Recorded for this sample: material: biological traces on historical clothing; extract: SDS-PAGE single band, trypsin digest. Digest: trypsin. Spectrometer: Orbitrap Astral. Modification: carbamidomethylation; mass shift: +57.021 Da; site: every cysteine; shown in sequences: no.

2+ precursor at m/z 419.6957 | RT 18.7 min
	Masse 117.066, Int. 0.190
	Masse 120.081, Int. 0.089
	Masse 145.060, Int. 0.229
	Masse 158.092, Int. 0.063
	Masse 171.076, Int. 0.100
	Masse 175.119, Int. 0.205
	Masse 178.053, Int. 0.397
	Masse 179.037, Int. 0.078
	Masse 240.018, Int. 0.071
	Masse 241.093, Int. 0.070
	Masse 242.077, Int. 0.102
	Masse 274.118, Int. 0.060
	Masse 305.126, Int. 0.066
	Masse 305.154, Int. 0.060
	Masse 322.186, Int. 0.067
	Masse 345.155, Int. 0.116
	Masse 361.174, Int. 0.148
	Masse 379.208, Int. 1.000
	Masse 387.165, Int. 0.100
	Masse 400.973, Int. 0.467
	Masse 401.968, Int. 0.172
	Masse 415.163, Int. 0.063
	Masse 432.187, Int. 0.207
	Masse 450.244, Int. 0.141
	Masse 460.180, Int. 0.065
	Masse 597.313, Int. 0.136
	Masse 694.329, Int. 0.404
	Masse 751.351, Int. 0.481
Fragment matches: 175.119: y1, 322.186: y2, 379.208: y3, 450.244: y4, 597.313: y5, 694.329: y6, 751.351: y7, 145.060: b2, 242.077: b3, 460.180: b5, 158.092: y1-NH3, 117.066: a2, 432.187: a5, 120.081: immonium F
Sequence: SGN[-17.0265]FAGFR
Reliability: 90%
PTMs: ammonia loss on N3
Calculated monoisotopic mass: 837.3770 Da
Error: -0.1 ppm
Share of listed intensity explained: 63%
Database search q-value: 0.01
Order not fixed by the main ion series: none